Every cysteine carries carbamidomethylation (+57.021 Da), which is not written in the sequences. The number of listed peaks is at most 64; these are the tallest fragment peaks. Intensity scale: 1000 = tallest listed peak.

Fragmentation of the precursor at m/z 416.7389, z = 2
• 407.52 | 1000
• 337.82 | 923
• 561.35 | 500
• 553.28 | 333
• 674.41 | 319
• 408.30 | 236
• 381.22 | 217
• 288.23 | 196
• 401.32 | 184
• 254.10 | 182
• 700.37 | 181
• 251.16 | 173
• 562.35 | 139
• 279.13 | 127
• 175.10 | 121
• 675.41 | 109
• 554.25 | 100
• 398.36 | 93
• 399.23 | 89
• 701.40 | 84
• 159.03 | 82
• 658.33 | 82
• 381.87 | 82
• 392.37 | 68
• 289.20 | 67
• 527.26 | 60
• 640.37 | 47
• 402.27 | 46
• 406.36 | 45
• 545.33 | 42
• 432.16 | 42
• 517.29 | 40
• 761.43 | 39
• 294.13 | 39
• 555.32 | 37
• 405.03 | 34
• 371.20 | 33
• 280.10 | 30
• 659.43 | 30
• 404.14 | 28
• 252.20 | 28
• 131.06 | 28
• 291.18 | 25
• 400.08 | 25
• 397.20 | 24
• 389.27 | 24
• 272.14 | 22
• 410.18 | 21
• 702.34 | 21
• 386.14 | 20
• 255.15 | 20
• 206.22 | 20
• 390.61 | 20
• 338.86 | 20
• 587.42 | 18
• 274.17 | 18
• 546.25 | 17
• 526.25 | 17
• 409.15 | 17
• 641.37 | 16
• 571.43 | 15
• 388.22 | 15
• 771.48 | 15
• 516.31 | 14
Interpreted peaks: 175.10 y1 +R; 288.23 y2 +L; 401.32 y3 +L; 561.35 y4 +C; 674.41 y5 +L; 337.82 y5^2; 761.43 y6 +S; 381.22 y6^2; 159.03 b2 +AS; 272.14 b3 +L; 432.16 b4 +C; 545.33 b5 +L; 658.33 b6 +L; 254.10 b3-H2O; 527.26 b5-H2O; 640.37 b6-H2O; 131.06 a2; 517.29 a5; 407.52 precursor-H2O^2; 402.27 y3 isotope; 546.25 b5 isotope; 562.35 y4 isotope; 641.37 b6-H2O isotope; 659.43 b6 isotope; 675.41 y5 isotope
Candidate: ASLCLLR
Probability correct: 0.99
Other contenders: none close
PTMs: only the fixed ones
Molecular formula: C35H65N11O10S
Theoretical neutral mass: 831.4637 Da
Explained intensity: 66%
Bonds covered: 6 of 6
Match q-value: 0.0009
Species: Chlamydomonas reinhardtii

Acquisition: This sample is of Chlamydomonas reinhardtii origin. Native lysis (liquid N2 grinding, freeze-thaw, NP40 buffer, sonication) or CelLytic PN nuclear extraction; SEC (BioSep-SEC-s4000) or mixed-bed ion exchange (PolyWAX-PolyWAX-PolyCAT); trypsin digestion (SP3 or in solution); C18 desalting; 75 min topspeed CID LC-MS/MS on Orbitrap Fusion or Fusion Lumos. Recorded for this sample: run type: fraction series; strain: UTEX 2337 (cell wall-less); material: whole cells; extract: nuclear extract (CelLytic PN kit); method: size exclusion fractionation (BioSep-SEC-s4000), Orbitrap Fusion; fraction: 27. Protease: trypsin. MS2 resolution: low (0.5 m/z tolerance).